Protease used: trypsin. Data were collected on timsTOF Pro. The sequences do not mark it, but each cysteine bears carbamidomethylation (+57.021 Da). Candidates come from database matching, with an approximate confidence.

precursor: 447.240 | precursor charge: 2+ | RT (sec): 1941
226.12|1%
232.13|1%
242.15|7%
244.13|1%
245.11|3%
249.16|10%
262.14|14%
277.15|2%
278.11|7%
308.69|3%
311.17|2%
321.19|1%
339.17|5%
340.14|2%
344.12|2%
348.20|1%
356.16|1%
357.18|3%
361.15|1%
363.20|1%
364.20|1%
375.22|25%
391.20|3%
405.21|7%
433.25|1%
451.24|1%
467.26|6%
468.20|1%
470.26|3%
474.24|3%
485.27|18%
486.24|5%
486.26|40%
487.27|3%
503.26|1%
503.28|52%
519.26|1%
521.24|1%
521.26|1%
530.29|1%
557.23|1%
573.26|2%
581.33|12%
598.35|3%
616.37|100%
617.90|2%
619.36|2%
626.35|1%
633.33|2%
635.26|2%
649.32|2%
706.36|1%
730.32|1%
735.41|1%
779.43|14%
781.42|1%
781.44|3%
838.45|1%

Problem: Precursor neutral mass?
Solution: A neutral mass of 892.465 Da follows from (m/z − 1.00728) × 2.

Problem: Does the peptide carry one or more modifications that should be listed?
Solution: The answer is no.

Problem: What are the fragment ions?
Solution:
616.37: y_5
503.28: y_4
486.26: y_4-NH3
375.22: y_3
485.27: y_4-H2O
779.43: y_6
262.14: y_2
405.21: YLQ internal
278.11: b_3
357.18: QID internal
245.11: y_2-NH3
598.35: y_5-H2O
391.20: b_4
470.26: LQID internal
308.69: y_5 2+
244.13: y_2-H2O
519.26: b_5
363.20: a_4

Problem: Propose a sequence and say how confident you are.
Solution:
1. GGYLQIDK	high